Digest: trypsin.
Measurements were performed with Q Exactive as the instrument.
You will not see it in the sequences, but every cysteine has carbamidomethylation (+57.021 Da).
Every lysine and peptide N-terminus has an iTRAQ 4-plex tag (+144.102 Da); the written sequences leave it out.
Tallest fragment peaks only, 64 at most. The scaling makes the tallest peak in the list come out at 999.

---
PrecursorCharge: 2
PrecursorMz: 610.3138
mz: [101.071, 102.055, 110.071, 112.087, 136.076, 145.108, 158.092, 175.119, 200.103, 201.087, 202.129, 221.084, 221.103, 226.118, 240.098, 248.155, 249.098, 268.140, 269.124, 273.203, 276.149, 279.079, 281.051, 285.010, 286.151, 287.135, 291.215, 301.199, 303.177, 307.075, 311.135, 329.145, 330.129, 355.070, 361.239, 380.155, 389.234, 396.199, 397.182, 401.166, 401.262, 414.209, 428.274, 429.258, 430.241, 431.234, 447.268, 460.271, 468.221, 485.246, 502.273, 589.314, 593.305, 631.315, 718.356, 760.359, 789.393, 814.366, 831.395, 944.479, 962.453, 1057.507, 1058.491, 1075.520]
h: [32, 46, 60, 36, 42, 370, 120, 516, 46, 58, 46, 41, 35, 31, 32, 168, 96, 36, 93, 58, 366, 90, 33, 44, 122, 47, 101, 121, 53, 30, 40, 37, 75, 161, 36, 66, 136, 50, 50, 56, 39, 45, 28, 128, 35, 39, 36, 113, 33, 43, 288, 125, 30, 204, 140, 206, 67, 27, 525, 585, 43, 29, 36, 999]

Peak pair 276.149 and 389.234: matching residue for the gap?
A difference of 113.085 is observed; it matches leucine or isoleucine (L/I), residue mass 113.084.

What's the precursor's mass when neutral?
1218.613 Da, the result of (m/z minus 1.00728) times 2.

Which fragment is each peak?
{"175.119": "y1 +R", "303.177": "y2 +Q", "431.234": "y3 +Q", "502.273": "y4 +A", "631.315": "y5 +E", "760.359": "y6 +E", "831.395": "y7 +A", "944.479": "y8 +I", "276.149": "b1 +M", "389.234": "b2 +I", "460.271": "b3 +A", "589.314": "b4 +E", "718.356": "b5 +E", "789.393": "b6 +A", "158.092": "y1-17", "286.151": "y2-17", "414.209": "y3-17", "485.246": "y4-17", "814.366": "y7-17", "248.155": "a1", "361.239": "a2", "200.103": "int AQ", "201.087": "int AE", "311.135": "int EAQ-18", "329.145": "int EAQ", "330.129": "int AEE", "401.166": "int AEEA", "101.071": "imm Q", "102.055": "imm E", "112.087": "imm R-17", "145.108": "cleaved tag"}

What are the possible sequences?
MIAEEAQQR
Probability correct: 0.99
Close rivals: n/a